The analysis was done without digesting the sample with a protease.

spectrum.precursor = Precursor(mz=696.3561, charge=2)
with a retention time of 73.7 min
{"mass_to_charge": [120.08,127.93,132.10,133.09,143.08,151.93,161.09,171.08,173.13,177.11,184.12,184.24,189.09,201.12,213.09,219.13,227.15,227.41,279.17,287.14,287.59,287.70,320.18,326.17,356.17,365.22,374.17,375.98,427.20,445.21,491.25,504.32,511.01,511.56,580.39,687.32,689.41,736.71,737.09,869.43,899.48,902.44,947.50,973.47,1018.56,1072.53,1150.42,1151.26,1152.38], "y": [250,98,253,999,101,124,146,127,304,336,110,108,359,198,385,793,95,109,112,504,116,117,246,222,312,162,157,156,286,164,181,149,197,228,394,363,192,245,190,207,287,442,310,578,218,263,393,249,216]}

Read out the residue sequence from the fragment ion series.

The uncharged mass of the precursor at m/z 696.3561 (2+) is 1390.698 Da.

y-ion series, C-terminus onward, starting at 19.018 (water plus a proton):
y1 132.10: +113.08 = L/I
y2 219.13: +87.03 = S
y3 320.18: +101.05 = T
y? 689.41: +369.23 = a stretch that the mass alone does not identify
y? 947.50: +258.09 = a mass that would fit E + E
Final y -> MH+: 444.20 = a stretch that the mass alone does not identify

b ladder from the N-terminus, baseline proton = 1.007:
b? 287.14: +286.13 = a stretch that the mass alone does not identify
b? 374.17: +87.03 = S
b? 445.21: +71.04 = A
b? 902.44: +457.23 = a stretch that the mass alone does not identify
b? 973.47: +71.03 = A
b? 1072.53: +99.06 = V
Beyond the last b ion, up to the whole peptide (MH+, less water): 301.16 = a stretch that the mass alone does not identify

Between the cleavages of b 902.44 and y 689.41, by the precursor mass: 199.14 = a gap (could be A + K, in either order)

Together the steps give [286.13 Da]SA[258.09 Da][199.14 Da]AVTSL, with each open stretch written as its mass. L stands for leucine or isoleucine, which have the same mass.

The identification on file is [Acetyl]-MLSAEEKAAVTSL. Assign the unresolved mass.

286.13 Da is [Acetyl]-ML, whose residues add up to 286.135.
258.09 Da is EE, whose residues add up to 258.085.
199.14 Da is KA, whose residues add up to 199.132.
Total: 1390.701 Da calculated, 1390.698 Da from the precursor.

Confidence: very strong, 99%
Matched peaks: y1 at 132.10, y2-H2O at 201.12, y2 at 219.13, b2 at 287.14, y3 at 320.18, b3-H2O at 356.17, b3 at 374.17, b4-H2O at 427.20, b4 at 445.21, y7 at 689.41, b8 at 902.44, y9 at 947.50, b9 at 973.47, y10 at 1018.56, b10 at 1072.53